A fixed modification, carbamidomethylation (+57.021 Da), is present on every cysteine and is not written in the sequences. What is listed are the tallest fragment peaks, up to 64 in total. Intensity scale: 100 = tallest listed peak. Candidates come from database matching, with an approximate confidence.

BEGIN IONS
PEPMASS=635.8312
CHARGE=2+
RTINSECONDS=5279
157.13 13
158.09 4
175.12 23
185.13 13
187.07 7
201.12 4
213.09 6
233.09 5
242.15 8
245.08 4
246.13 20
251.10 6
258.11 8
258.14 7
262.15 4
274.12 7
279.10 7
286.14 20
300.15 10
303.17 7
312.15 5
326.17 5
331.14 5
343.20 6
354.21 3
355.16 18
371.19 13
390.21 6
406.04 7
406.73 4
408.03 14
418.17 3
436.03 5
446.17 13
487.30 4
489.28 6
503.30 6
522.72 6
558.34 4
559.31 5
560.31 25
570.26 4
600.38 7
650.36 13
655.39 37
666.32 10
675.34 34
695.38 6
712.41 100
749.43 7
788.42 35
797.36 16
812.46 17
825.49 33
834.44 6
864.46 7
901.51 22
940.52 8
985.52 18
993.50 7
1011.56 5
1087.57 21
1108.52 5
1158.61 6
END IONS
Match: DGLCIGPGGGLVR
Probability correct: 0.99
Modified residues: only the fixed ones; Chemical formula: C53H91N17O17S; Share of listed intensity explained: 36%; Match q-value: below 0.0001; Taxon: Ruegeria pomeroyi; Stretches of unproven order: D1-L3, G8-V12
Peaks accounted for: 175.12 y1 | 558.34 y6 | 655.39 y7 | 712.41 y8 | 825.49 y9 | 985.52 y10 | 286.14 b3 | 446.17 b4 | 158.09 y1-NH3 | 695.38 y8-NH3 | 258.14 a3 | 418.17 a4 | 331.14 int GLC
Probable co-eluting peptide: LAGELLDAVQSR (2+), giving 185.13 b2 | 242.15 b3 | 262.15 y2 | 371.19 b4 | 390.21 y3 | 489.28 y4 | 560.31 y5 | 675.34 y6 | 788.42 y7 | 901.51 y8 | 1087.57 y10 | 1158.61 y11

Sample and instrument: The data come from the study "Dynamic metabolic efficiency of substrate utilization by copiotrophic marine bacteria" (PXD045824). The study covers Alteromonas macleodii and Ruegeria pomeroyi DSS-3. Sample details: strain: DSS-3; material: cells; medium: acetate. Protein cleavage by trypsin. Mass spectrometer used: Orbitrap Fusion.